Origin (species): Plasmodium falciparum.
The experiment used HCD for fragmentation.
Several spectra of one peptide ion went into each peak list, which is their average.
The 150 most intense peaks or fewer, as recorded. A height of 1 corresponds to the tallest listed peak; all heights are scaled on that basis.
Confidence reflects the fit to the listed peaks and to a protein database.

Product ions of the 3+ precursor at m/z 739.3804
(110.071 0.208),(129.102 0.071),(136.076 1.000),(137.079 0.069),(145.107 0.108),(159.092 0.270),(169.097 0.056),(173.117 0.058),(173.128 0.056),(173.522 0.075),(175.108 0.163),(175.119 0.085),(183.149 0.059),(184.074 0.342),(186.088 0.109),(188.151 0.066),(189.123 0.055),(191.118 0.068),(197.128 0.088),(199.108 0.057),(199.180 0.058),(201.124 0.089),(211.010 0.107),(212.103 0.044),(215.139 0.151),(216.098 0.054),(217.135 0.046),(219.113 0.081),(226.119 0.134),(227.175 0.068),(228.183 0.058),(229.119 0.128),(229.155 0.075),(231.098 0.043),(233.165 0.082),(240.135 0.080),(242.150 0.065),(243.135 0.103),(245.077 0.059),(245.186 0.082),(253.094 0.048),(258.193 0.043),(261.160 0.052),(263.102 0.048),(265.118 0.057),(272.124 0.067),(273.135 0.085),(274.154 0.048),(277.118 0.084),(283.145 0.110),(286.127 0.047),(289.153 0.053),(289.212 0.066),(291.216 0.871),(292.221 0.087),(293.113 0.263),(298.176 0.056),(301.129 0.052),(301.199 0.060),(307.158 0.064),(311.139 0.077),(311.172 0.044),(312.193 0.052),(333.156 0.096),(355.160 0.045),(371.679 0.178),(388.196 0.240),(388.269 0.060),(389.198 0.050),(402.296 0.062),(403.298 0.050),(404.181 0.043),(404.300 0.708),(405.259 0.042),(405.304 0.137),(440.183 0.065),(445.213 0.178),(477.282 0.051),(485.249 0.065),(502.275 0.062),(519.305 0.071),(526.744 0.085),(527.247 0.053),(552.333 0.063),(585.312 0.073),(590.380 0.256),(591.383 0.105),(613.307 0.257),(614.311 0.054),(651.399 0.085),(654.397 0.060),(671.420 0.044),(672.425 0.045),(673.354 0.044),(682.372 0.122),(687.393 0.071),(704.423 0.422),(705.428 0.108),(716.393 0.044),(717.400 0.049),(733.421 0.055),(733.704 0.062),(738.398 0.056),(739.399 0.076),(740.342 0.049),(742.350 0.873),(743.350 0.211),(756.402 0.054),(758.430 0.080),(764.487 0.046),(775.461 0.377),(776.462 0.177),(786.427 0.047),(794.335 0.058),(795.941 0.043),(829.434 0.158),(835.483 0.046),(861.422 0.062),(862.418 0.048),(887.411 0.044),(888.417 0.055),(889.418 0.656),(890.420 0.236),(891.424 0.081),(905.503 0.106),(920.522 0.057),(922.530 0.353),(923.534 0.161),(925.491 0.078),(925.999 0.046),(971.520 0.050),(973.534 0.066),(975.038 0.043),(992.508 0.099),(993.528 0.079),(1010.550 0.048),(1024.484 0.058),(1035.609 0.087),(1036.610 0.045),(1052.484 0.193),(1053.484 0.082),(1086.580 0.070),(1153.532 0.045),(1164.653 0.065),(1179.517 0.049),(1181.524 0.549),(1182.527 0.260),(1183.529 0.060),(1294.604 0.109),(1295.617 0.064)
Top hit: [+144.1021]-ENPQEFYEIFANWLK[+144.1021], confident
PTMs: an iTRAQ 4-plex tag on the N-terminus and an iTRAQ 4-plex tag on K15
Molecular formula: C100[13C]6H150N22[15N]2O28
Intensity explained: 66%
Backbone bonds with an ion: 14 of 14
From protein: Niemann-Pick type C1-related protein (NCR1, Q8I266)
Taxon: Plasmodium falciparum
Residues whose order the peaks leave open: none
Peak labels: 291.216 (y1) | 404.300 (y2) | 590.380 (y3) | 704.423 (y4) | 775.461 (y5) | 922.530 (y6) | 1035.609 (y7) | 1164.653 (y8) | 274.154 (b1) | 388.196 (b2) | 485.249 (b3) | 613.307 (b4) | 742.350 (b5) | 889.418 (b6) | 1052.484 (b7) | 1181.524 (b8) | 1294.604 (b9) | 687.393 (y4-NH3) | 758.430 (y5-NH3) | 905.503 (y6-NH3) | 585.312 (a4) | 861.422 (a6) | 1024.484 (a7) | 1153.532 (a8) | 733.704 (parent-NH3³⁺) | 186.088 (internal-AN) | 191.118 (internal-FA-CO) | 212.103 (internal-NP) | 215.139 (internal-EI-CO) | 219.113 (internal-FA) | 226.119 (internal-PQ) | 233.165 (internal-IF-CO) | 243.135 (internal-EI) | 261.160 (internal-IF) | 265.118 (internal-YE-CO) | 273.135 (internal-NW-CO) | 277.118 (internal-EF) | 283.145 (internal-FY-CO) | 293.113 (internal-YE) | 301.129 (internal-NW) | 311.139 (internal-FY) | 333.156 (internal-FAN) | 355.160 (internal-PQE) | 440.183 (internal-EFY) | 794.335 (internal-PQEFYE) | 136.076 (Imm-Y) | 159.092 (Imm-W) | 145.107 (tag ion) | 137.079 (Imm-Y 13C) | 292.221 (y1 13C) | 389.198 (b2 13C) | 405.304 (y2 13C) | 591.383 (y3 13C) | 614.311 (b4 13C) | 705.428 (y4 13C) | 743.350 (b5 13C) | 776.462 (y5 13C) | 862.418 (a6 13C) | 890.420 (b6 13C) | 891.424 (b6 13C2) | 923.534 (y6 13C) | 1036.610 (y7 13C) | 1053.484 (b7 13C) | 1182.527 (b8 13C) | 1183.529 (b8 13C2) | 1295.617 (b9 13C)